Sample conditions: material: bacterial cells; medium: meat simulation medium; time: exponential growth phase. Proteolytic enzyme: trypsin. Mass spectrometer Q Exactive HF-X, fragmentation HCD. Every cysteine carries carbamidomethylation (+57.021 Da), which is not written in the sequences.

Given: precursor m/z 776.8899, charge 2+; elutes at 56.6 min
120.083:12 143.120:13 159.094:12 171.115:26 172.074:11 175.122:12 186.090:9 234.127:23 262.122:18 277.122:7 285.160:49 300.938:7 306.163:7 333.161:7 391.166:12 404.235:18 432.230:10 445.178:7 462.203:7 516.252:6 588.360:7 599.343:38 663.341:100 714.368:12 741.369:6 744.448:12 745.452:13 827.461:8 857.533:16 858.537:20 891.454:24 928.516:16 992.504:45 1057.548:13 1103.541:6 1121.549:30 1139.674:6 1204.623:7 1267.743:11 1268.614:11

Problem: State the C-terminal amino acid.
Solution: Arginine, written R.

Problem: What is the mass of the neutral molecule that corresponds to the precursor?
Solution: Mass (neutral) 1551.765 Da, computed as (m/z − 1.00728) × 2.

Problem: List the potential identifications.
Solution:
1. VANFETLDPLM(+15.99)MR [good, 90%]
2. VANFETLDPLMM(+15.99)R [speculative, 5%]
The peaks do not settle the modification site.

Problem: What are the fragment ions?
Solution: 120.083 = imm. F; 143.120 = a2; 171.115 = b2; 175.122 = y1; 186.090 = internal AN; 234.127 = internal NF-CO; 262.122 = internal NF; 277.122 = internal FE; 285.160 = b3; 306.163 = y2; 333.161 = internal ANF; 391.166 = internal NFE; 404.235 = a4; 432.230 = b4; 462.203 = internal ANFE; 599.343 = y5-CH4SO; 663.341 = y5; 714.368 = y6-CH4SO; 827.461 = y7-CH4SO; 891.454 = y7; 992.504 = y8; 1057.548 = y9-CH4SO; 1103.541 = y9-H2O; 1121.549 = y9; 1204.623 = y10-CH4SO; 1268.614 = y10